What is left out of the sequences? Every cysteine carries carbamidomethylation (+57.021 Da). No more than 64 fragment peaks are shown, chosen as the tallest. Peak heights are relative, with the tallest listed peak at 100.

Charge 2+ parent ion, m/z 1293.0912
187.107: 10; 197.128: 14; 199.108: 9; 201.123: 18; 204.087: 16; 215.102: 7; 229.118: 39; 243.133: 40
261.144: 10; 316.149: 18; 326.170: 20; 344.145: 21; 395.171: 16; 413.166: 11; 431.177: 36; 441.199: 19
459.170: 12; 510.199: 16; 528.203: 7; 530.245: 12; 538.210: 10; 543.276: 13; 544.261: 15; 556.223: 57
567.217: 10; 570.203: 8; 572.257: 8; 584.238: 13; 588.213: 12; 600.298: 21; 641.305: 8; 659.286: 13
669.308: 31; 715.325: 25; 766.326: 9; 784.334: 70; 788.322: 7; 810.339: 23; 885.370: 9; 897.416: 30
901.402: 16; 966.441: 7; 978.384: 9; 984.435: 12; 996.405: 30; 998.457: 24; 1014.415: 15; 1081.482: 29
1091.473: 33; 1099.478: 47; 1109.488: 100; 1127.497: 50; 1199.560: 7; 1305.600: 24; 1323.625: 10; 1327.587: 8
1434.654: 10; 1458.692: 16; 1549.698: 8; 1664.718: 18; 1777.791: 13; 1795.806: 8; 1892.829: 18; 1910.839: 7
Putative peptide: EPWDGKDGELPVEDDIDLSDVEL [probable]
Modifications: none | Intensity explained: 68% | Protein match: Protein disulfide-isomerase A6 (Pdia6, Q922R8) | Protein positions: 410-432 | Species: Mus musculus | Neutral mass: 2584.168 Da | Order not shown by the fragments: E1-D4, G5-G8, P11-V12, E13-D14, D15-I16, L18-V21, E22-L23
Ion assignments: 261.14 = y2; 1458.69 = y13; 528.20 = b4; 885.37 = b8; 1014.42 = b9; 1127.50 = b10; 1323.63 = b12; 784.33 = b14 2+; 1795.81 = b16; 1910.84 = b17; 243.13 = y2-H2O; 544.26 = y5-H2O; 395.17 = b3-H2O; 510.20 = b4-H2O; 567.22 = b5-H2O; 810.34 = b7-H2O; 996.41 = b9-H2O; 1109.49 = b10-H2O; 1305.60 = b12-H2O; 1434.65 = b13-H2O; 1549.70 = b14-H2O; 1664.72 = b15-H2O; 1777.79 = b16-H2O; 1892.83 = b17-H2O; 199.11 = a2; 187.11 = DV-CO internal; 197.13 = PV internal; 201.12 = LS internal; 215.10 = DV internal; 229.12 = VE internal; 316.15 = DLS internal; 326.17 = PVE internal; 344.15 = VED internal; 431.18 = DLSD internal; 441.20 = PVED internal; 459.17 = VEDD internal; 556.22 = PVEDD internal; 669.31 = PVEDDI internal

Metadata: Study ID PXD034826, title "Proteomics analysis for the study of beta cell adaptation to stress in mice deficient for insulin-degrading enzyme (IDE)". Taxonomy: Mus musculus. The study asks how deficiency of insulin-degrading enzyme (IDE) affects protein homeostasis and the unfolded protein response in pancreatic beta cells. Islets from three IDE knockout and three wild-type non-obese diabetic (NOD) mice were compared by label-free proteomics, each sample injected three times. Sample details: strain: NOD; material: pancreatic islets. Proteolytic enzyme: trypsin. Instrument used: timsTOF. The software merged each recognised isotope cluster into one peak at charge 1.